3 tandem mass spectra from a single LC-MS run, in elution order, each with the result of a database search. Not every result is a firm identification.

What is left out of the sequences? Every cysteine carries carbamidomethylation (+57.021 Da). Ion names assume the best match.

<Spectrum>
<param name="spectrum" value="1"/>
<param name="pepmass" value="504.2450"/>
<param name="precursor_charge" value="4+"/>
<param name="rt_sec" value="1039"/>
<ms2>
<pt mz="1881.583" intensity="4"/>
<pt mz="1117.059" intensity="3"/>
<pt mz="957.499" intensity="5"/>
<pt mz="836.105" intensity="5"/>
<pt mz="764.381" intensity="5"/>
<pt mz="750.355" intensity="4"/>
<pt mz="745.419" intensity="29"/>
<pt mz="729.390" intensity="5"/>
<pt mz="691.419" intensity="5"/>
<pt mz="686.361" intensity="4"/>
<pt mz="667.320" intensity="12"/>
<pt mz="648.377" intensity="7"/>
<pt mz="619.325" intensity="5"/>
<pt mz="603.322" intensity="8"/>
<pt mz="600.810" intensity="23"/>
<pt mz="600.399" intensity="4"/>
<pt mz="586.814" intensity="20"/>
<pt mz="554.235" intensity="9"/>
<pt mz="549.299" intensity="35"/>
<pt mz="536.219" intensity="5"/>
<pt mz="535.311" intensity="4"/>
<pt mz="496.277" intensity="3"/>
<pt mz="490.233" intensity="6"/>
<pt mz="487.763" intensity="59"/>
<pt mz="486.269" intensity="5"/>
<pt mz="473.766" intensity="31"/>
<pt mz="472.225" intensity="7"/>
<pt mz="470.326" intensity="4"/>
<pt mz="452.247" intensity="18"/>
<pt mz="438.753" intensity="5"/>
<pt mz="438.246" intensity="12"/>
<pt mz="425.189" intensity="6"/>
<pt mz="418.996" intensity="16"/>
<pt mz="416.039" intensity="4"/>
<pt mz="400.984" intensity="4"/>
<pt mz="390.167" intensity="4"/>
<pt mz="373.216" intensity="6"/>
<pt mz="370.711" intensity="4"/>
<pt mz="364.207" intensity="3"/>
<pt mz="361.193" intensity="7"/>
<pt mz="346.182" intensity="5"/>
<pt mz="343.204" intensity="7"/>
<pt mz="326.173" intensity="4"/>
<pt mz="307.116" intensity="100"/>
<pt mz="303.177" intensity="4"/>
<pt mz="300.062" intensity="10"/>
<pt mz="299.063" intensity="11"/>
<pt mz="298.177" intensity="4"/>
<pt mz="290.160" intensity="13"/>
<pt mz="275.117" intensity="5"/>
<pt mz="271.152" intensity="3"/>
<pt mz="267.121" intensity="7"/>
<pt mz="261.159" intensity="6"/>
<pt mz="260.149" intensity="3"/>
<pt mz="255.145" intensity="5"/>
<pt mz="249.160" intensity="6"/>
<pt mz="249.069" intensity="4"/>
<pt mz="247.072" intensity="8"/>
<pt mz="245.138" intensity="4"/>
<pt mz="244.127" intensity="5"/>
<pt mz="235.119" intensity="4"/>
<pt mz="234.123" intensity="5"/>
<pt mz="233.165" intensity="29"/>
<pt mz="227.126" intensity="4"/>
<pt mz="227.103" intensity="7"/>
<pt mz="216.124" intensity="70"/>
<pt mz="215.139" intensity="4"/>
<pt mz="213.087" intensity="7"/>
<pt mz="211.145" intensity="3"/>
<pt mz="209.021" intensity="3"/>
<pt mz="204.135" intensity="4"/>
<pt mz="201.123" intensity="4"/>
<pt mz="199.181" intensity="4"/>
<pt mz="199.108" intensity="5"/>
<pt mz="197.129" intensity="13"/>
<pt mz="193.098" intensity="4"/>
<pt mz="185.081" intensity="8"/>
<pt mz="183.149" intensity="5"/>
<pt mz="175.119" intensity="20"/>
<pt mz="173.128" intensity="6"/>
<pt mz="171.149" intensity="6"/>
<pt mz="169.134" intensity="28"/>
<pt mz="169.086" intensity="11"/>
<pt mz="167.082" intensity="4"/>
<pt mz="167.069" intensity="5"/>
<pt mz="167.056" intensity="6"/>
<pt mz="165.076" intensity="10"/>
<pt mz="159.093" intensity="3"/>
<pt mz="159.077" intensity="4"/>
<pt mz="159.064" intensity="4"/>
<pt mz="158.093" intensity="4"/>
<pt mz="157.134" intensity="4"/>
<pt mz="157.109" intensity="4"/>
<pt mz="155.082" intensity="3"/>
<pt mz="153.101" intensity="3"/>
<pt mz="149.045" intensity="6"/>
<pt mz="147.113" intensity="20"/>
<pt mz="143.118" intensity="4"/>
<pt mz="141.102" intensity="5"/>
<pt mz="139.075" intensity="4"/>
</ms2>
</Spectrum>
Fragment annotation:
147.113  y1 +K
425.189  y3 +M[Oxidation]M
554.235  y4 +E
667.320  y5 +I
370.711  b6^2
452.247  b7^2 +Y
487.763  b8^2 +A
600.810  b10^2 +PE
361.193  y3-CH4SO
490.233  y4-CH4SO
536.219  y4-H2O
603.322  y5-CH4SO
750.355  y6-CH4SO
957.499  b8-NH3
Possible sequences:
* RLREQGYAPEM[Oxidation]IEM[Oxidation]MK	0.55
* RLREQGYAPEM[Oxidation]IEMM[Oxidation]K	0.45
The fragments leave the site open.

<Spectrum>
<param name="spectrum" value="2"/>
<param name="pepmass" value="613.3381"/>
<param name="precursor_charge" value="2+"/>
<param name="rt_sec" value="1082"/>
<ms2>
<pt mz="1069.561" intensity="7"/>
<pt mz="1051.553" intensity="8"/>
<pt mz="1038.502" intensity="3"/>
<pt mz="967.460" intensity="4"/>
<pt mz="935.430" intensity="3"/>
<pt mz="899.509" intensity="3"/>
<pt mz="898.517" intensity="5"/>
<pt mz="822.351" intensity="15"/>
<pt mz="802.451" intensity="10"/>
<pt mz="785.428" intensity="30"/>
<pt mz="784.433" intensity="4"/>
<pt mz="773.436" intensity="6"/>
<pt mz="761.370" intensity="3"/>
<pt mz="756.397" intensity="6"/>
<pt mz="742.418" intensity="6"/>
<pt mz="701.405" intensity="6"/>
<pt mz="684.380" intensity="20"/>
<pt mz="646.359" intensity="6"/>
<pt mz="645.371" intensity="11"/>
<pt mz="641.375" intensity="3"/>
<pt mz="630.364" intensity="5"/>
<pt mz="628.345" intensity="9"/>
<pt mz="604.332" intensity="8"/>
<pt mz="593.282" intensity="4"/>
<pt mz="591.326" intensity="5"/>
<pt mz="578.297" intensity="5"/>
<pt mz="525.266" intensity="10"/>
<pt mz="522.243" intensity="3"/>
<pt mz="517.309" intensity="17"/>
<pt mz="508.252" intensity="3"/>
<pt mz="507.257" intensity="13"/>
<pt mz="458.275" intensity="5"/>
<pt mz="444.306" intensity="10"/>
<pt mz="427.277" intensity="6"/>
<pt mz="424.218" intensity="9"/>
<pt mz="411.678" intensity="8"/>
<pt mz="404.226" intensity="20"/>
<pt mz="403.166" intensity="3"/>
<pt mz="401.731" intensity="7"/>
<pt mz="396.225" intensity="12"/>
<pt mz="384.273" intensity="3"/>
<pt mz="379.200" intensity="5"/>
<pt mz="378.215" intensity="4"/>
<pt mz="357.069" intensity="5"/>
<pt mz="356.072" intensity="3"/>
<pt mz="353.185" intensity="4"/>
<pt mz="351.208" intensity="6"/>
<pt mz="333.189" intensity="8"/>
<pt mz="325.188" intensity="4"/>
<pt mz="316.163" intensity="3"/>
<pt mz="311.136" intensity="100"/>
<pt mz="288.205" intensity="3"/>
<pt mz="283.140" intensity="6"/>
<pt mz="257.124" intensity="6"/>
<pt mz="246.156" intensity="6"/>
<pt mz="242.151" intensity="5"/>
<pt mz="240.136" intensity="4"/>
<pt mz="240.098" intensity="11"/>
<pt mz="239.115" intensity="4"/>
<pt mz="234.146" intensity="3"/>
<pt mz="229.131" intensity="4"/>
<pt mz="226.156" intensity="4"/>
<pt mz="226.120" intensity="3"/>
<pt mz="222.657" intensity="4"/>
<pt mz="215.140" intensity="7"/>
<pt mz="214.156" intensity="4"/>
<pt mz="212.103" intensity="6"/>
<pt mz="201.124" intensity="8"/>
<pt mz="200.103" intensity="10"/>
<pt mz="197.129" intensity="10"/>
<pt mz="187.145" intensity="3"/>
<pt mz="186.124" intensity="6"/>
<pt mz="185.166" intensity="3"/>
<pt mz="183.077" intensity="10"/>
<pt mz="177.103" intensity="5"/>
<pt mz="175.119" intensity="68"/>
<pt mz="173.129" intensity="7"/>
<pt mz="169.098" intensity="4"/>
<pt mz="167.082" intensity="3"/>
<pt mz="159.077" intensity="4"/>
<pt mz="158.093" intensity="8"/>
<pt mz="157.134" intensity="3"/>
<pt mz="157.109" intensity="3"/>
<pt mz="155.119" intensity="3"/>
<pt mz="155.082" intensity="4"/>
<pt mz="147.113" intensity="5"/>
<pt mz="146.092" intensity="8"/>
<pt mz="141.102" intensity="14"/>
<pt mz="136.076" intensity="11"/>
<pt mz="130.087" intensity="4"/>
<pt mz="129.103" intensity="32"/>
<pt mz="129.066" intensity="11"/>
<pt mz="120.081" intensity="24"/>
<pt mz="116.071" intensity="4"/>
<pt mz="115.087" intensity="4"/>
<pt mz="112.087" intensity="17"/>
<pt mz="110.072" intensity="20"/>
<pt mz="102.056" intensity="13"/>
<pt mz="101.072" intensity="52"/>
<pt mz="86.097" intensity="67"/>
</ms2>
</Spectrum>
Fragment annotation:
175.119  y1 +R
444.306  y3 +LR
630.364  y5 +GE
701.405  y6 +A
351.208  y6^2
802.451  y7 +T
401.731  y7^2
458.275  y8^2 +I
183.077  b2 +[Gln->pyro-Glu]-QA
311.136  b3 +Q
424.218  b4 +I
525.266  b5 +T
1051.553  b10
157.109  y1-H2O
158.093  y1-NH3
427.277  y3-NH3
684.380  y6-NH3
785.428  y7-NH3
898.517  y8-NH3
507.257  b5-H2O
578.297  b6-H2O
155.082  a2
283.140  a3
396.225  a4
604.332  precursor-H2O^2
129.066  AG internal
187.145  IT-CO internal
197.129  IT-H2O internal
200.103  AQ internal
214.156  QI-CO internal
215.140  IT internal
242.151  QI internal
86.097  imm(L/I)
101.072  imm(Q)
102.056  imm(E)
112.087  imm(R-NH3)
Possible sequences:
* [Gln->pyro-Glu]-QAQITAGELRR	0.99
PTMs: cyclisation to pyroglutamate on the N-terminus
Protein match: OmpA-like domain-containing protein (NITMOv2_2507, A0A0K2GD97)
Taxon: Nitrospira moscoviensis

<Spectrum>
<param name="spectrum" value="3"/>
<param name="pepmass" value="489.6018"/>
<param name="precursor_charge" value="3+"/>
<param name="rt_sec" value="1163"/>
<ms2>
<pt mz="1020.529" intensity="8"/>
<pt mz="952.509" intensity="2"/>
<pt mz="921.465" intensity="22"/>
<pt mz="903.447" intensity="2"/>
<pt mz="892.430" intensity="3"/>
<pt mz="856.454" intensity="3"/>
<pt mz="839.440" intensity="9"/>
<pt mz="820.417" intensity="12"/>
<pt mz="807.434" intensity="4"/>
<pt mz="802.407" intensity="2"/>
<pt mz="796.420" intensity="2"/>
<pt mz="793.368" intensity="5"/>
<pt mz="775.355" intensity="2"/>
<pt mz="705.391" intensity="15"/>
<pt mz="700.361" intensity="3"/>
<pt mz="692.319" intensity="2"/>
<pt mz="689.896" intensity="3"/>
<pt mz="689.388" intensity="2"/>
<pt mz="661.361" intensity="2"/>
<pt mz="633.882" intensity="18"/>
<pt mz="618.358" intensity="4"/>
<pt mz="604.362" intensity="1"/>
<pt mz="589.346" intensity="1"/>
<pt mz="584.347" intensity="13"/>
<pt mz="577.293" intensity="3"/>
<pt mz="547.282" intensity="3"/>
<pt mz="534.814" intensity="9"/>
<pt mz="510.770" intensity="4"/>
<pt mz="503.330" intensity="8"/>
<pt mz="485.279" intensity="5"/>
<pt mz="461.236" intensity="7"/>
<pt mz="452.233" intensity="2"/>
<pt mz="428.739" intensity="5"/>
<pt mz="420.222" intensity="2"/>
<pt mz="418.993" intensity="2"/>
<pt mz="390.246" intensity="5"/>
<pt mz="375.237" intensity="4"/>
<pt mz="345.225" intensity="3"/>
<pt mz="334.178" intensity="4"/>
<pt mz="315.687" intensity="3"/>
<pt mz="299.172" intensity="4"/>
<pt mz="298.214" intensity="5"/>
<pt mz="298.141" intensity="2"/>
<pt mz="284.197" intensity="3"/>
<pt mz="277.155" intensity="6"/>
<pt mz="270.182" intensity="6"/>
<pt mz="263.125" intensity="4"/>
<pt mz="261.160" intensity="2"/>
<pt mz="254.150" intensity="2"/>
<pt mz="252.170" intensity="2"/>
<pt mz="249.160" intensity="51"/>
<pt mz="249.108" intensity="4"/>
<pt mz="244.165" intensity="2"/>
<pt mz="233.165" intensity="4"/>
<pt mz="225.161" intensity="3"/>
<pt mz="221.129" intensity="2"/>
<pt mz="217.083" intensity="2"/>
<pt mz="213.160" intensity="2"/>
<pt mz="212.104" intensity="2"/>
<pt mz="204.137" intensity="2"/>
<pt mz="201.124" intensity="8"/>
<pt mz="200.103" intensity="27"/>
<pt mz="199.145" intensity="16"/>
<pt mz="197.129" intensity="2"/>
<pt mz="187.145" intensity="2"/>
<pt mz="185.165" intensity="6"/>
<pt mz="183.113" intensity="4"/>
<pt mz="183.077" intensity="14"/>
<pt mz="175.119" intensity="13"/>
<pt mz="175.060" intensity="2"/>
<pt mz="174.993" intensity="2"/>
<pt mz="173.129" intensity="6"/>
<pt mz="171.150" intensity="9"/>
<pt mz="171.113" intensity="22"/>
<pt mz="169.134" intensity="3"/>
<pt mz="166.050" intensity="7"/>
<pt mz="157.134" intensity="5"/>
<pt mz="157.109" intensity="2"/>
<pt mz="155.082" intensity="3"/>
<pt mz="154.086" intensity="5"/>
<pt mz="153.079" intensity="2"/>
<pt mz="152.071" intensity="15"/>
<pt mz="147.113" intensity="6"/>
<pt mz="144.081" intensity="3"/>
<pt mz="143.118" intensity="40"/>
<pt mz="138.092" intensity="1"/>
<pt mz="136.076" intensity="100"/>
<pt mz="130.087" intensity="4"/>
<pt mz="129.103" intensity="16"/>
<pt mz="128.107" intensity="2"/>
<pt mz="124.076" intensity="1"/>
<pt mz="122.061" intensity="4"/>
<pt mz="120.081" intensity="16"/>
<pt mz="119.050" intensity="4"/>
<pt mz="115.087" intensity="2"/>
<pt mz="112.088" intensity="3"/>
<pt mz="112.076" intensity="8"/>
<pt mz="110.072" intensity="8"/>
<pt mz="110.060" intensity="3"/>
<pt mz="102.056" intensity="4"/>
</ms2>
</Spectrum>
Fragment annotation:
147.113  y1 +K
390.246  y3 +SR
503.330  y4 +L
252.170  y4^2
618.358  y5 +D
705.391  y6 +S
820.417  y7 +D
921.465  y8 +T
461.236  y8^2
1020.529  y9 +V
510.770  y9^2
277.155  b2 +YI
334.178  b3 +G
129.103  y1-H2O
130.087  y1-NH3
802.407  y7-H2O
903.447  y8-H2O
452.233  y8-H2O^2
249.160  a2
270.182  GIV internal
284.197  IGI internal
112.088  imm(R-NH3)
136.076  imm(Y)
Possible sequences:
* YIGIVTDSDLSRK	0.99
PTMs: none
Protein match: CBS domain-containing protein (NITMOv2_1283, A0A0K2G9R5)
Taxon: Nitrospira moscoviensis

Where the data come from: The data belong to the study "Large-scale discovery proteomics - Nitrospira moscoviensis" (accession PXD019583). Species: Nitrospira moscoviensis. The sample: strain: M-1; genome: NZ_CP011801.1; material: cells; medium: NOB mineral salts medium with nitrite; setting: membrane bioreactor, steady state; extract: membrane protein fraction (DDM solubilised). Proteins were proteolysed with trypsin. The measurements were made on Q Exactive.